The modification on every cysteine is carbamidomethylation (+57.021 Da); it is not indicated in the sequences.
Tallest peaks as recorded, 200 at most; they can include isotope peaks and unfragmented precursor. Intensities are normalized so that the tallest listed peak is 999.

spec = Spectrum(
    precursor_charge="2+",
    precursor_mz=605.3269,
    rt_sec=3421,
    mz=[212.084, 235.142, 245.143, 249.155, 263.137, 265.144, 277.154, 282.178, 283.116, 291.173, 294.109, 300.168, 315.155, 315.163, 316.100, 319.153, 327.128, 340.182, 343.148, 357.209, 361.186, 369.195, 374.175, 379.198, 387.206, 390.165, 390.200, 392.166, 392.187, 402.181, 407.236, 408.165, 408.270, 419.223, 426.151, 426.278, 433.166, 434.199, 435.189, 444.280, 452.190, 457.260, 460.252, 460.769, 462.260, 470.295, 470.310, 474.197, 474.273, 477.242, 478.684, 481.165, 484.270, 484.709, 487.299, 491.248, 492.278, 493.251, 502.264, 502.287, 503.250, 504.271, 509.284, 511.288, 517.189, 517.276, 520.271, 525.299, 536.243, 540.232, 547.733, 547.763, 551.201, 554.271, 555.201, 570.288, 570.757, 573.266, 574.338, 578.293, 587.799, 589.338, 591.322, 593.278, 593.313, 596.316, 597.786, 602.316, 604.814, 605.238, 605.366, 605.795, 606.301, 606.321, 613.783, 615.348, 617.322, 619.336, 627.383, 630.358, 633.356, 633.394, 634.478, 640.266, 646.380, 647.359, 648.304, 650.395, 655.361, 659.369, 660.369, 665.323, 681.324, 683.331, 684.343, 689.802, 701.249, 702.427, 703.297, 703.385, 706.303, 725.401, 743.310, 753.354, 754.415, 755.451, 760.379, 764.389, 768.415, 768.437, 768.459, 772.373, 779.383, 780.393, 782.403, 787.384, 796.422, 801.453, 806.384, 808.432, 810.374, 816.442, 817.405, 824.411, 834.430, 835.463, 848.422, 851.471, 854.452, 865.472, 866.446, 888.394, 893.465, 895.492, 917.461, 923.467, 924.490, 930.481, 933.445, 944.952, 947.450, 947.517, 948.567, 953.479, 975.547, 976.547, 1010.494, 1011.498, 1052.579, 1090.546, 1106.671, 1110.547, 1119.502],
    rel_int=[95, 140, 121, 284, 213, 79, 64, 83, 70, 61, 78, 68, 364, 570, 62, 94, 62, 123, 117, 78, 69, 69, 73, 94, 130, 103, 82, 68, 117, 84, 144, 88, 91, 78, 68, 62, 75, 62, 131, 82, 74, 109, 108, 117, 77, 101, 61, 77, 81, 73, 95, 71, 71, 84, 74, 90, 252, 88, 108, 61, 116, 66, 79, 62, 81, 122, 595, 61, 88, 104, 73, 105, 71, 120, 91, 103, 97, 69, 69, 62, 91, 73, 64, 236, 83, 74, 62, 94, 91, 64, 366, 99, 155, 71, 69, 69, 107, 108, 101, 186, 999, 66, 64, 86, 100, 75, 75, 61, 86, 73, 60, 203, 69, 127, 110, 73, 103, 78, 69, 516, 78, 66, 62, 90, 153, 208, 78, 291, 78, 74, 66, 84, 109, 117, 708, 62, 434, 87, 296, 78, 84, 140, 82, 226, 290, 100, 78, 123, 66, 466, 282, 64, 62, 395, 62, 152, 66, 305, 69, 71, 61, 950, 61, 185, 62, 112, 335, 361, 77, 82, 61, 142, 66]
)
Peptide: VYLDKYLPAQ
Confidence: high, 99%
Mods: none
Formula: C58H88N12O16
Precursor error: -4.0 ppm
Explained intensity: 22%
Bond coverage: 6 of 9
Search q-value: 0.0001
Observed mass: 1208.639 Da
Order not shown by the fragments: V1-Y2, P8-Q10
Ion assignments: 235.142 is a2, 263.137 is b2, 282.178 is int LPA, 315.163 is y3, 357.209 is int LDK, 491.248 is b4, 520.271 is int YLDK, 596.316 is parent-H2O++, 602.316 is b5-NH3, 619.336 is b5, 764.389 is b6-H2O, 782.403 is b6, 817.405 is y7-NH3, 834.430 is y7, 895.492 is b7, 930.481 is y8-NH3, 947.517 is y8

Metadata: Enzyme: trypsin. Acquired on timsTOF Pro.